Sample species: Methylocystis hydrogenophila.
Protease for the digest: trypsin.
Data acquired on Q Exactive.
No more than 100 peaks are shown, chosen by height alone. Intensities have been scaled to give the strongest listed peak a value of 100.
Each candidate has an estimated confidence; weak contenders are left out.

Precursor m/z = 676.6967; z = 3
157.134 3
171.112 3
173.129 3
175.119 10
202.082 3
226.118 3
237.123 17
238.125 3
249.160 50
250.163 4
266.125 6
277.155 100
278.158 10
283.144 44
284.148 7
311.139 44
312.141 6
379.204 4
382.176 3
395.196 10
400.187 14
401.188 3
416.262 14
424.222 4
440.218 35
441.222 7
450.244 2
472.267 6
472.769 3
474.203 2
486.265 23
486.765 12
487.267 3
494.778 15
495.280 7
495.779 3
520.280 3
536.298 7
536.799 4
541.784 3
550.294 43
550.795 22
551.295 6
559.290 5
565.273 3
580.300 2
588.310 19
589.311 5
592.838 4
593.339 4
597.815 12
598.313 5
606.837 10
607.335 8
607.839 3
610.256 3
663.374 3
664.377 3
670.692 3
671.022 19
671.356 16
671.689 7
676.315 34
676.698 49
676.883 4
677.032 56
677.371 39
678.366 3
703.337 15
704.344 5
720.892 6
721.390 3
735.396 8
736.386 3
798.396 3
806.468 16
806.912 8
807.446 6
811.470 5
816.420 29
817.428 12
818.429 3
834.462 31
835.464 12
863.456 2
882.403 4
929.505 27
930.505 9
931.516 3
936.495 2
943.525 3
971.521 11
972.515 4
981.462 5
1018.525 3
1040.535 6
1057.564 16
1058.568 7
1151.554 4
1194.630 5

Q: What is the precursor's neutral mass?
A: 2027.068 Da, from (m/z − 1.00728) × 3.

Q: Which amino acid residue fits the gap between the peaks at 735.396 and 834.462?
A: They sit 99.066 apart, and that matches valine (V) (residue mass 99.068).

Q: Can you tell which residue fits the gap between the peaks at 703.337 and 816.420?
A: gap=113.083; residue=leucine or isoleucine (L/I); residue mass=113.084

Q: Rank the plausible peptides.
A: RFVFQGVHQILDGDLQR
Reliability: 99%
Competing matches: nothing close

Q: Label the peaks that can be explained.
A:
175.119 y1
266.125 int. HQ
416.262 y3
486.265 b8(2+)
486.765 b8(2+)+i
487.267 b8(2+)+2i
520.280 y9-18(2+)
541.784 b9-17(2+)
550.294 b9(2+)
550.795 b9(2+)+i
551.295 b9(2+)+2i
588.310 y5
589.311 y5+i
597.815 y10(2+)
598.313 y10(2+)+i
606.837 b10(2+)
607.335 b10(2+)+i
607.839 b10(2+)+2i
663.374 b11(2+)
670.692 parent-18(3+)
671.022 parent-17(3+)
671.356 parent-17(3+)+i
671.689 parent-17(3+)+2i
676.698 parent(3+)
677.032 parent(3+)+i
677.371 parent(3+)+2i
703.337 y6
704.344 y6+i
720.892 b12(2+)
721.390 b12(2+)+i
735.396 b6
806.468 a7
806.912 b14(2+)
816.420 y7
817.428 y7+i
818.429 y7+2i
834.462 b7
835.464 b7+i
863.456 b15(2+)
929.505 y8
930.505 y8+i
931.516 y8+2i
936.495 y16(2+)
943.525 a8
971.521 b8
1040.535 y9-17
1057.564 y9
1058.568 y9+i
1194.630 y10

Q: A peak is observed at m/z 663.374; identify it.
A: m/z 663.374 = b11(2+); the first 11 residues (RFVFQGVHQIL), charge 2+.

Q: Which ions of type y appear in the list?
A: y1, y3, y5, y6, y7, y8, y9, y10 and y16.